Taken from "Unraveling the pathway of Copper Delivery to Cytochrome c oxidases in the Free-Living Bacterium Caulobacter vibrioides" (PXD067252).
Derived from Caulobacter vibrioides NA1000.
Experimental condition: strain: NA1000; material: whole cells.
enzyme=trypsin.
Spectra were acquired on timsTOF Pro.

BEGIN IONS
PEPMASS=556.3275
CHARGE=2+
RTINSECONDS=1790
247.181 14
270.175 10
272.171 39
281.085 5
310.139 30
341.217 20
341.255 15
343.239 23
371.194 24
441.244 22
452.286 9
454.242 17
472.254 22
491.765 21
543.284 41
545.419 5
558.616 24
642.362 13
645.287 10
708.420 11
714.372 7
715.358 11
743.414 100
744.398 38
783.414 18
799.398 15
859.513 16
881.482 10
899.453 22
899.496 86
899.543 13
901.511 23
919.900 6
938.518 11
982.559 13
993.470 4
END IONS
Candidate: VIGVTVAEAPR, near certain
Share of listed intensity explained: 50%; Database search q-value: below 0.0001; From protein: Trypsin-like peptidase (CCNA_00135, A0A0H3C3U5); Stretches of unproven order: V1-I2, G3-V4, E8-A9, P10-R11
Identified fragments: 272.17 [y2]; 371.19 [internal-VAEA]; 441.24 [y9-H2O^2]; 452.29 [b5-H2O]; 454.24 [y4-H2O]; 472.25 [y4]; 543.28 [y5]; 642.36 [y6]; 743.41 [y7]; 881.48 [y9-H2O]; 899.50 [y9]